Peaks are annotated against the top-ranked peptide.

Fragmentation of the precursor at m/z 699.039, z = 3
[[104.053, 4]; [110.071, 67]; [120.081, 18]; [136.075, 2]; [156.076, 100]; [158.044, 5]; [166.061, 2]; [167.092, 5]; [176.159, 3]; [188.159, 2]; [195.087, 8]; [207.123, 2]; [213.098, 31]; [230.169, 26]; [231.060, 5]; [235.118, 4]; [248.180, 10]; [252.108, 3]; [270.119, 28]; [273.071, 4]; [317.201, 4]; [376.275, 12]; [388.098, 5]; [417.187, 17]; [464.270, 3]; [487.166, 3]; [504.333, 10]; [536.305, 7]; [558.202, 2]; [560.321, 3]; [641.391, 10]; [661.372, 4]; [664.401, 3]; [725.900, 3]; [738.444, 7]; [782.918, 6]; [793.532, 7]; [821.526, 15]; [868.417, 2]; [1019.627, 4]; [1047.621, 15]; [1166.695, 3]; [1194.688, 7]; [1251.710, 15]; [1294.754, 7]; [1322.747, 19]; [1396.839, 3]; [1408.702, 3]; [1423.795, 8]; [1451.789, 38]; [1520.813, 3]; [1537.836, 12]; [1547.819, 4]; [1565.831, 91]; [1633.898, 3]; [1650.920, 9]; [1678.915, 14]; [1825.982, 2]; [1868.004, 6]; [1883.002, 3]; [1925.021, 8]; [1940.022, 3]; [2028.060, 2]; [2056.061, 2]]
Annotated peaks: y1 +H at 156.076; y2 +G at 213.098; y3 +G at 270.119; y4 +F at 417.187; b1 +(tmt)-S at 317.201; b2 +F at 464.270; b3 +K(tmt) at 821.526; b5 +PE at 1047.621; b6 +F at 1194.688; b7 +G at 1251.710; b8 +A at 1322.747; b9 +E at 1451.789; b10 +N at 1565.831; b11 +I at 1678.915; b12 +F at 1825.982; b13 +G at 1883.002; b14 +G at 1940.022; y2-18 at 195.087; y3-18 at 252.108; b10-18 at 1547.819; a3 at 793.532; a5 at 1019.627; a6 at 1166.695; a8 at 1294.754; a9 at 1423.795; a10 at 1537.836; a11 at 1650.920; immonium H at 110.071; immonium F at 120.081; cleaved tag at 230.169
Sequences that fit:
#1 (tmt)-SFK(tmt)PEFGAENIFGGH (confidence 0.99)
Mods: a TMT 6/10/11-plex tag on the N-terminus and a TMT 6/10/11-plex tag on K3
Molecular formula: C92[13C]8H145N21[15N]2O26
Monoisotopic mass: 2094.0940 Da
Bond coverage: 13 of 14
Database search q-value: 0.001
Species: Nematostella vectensis
Termini: one end was not made by the enzyme

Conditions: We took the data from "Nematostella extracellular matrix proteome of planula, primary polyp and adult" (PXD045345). The sample comes from Nematostella vectensis. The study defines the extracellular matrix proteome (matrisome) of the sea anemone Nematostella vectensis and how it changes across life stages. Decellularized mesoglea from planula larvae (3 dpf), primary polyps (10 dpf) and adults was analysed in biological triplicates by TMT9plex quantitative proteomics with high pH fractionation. Experimental condition: material: decellularized mesoglea (extracellular matrix). The protein sample was treated with trypsin for digestion. For these measurements the instrument was Q Exactive.